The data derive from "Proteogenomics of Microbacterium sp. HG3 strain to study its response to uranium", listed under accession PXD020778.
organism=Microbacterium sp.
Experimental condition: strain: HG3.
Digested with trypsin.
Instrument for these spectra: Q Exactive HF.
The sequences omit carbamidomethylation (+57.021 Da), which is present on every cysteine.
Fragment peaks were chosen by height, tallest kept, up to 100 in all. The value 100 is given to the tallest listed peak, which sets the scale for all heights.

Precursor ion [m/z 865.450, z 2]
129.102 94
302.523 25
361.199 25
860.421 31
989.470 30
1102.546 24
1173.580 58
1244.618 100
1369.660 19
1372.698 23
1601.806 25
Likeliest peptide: KTGAQAAIEAEGLEWR
Match probability: 99%
Other candidates: none close
Elemental formula: C75H120N22O25; Measured neutral mass: 1728.885 Da; Stretches of unproven order: T2-A4, A10-E14, W15-R16
Peak identities:
  361.199 y2
  860.421 y7
  989.470 y8
  1102.546 y9
  1173.580 y10
  1244.618 y11
  1372.698 y12
  1601.806 y15